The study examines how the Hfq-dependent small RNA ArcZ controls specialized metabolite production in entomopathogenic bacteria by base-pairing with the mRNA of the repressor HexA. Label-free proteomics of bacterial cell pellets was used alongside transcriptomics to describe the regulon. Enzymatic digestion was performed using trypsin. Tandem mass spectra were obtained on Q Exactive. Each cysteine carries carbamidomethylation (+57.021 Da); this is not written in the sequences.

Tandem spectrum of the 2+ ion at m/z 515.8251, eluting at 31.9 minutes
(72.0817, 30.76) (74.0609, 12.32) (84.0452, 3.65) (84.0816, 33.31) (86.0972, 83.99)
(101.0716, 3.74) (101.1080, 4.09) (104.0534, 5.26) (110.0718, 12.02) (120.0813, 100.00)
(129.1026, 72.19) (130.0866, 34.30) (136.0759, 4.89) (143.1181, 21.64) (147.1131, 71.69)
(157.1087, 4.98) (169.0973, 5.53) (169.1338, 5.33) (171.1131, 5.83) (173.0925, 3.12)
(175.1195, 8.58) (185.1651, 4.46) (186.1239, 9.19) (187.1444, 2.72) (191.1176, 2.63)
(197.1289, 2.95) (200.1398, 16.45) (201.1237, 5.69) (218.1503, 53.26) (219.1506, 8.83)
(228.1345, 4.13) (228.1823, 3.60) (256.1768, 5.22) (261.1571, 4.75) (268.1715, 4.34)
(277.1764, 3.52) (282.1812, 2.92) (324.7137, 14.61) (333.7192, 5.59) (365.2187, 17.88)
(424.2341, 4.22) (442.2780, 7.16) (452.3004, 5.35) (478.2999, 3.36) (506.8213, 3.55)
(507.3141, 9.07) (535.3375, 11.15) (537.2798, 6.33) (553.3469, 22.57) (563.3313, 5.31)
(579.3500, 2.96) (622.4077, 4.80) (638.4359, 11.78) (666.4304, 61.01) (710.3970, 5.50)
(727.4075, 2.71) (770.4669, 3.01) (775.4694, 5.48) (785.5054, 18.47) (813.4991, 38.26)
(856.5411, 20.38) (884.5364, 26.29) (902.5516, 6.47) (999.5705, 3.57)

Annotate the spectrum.
y1 at 147.1131, y2 at 218.1503, y3 at 365.2187, y4 at 478.2999, y5 at 579.3500, y7 at 775.4694, b2 at 256.1768, b4 at 452.3004, b5 at 553.3469, b5^2 at 277.1764, b6 at 666.4304, b6^2 at 333.7192, b7 at 813.4991, b8 at 884.5364, y1-H2O at 129.1026, y1-NH3 at 130.0866, y2-H2O at 200.1398, y2-NH3 at 201.1237, b5-H2O at 535.3375, b5-H2O^2 at 268.1715, b6-H2O^2 at 324.7137, a2 at 228.1823, a6 at 638.4359, a7 at 785.5054, a8 at 856.5411, prec-H2O^2 at 506.8213, prec-NH3^2 at 507.3141, VP-CO internal at 169.1338, VP internal at 197.1289, LF internal at 261.1571, immonium V at 72.0817, immonium T at 74.0609, immonium K-NH3 at 84.0816, immonium L/I at 86.0972, immonium K at 101.1080, immonium F at 120.0813, y2 M+1 at 219.1506

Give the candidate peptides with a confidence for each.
{"RVPVTLFAK": "very high, 99%"}

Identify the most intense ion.
The ion observed at m/z 120.0813 is immonium F. It represents the immonium ion of phenylalanine.

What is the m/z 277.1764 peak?
m/z 277.1764 represents b5^2, namely the first 5 residues (RVPVT), charge 2+.

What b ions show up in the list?
b2, b4, b5, b6, b7 and b8.

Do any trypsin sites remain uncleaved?
1; cleavage was missed after R1.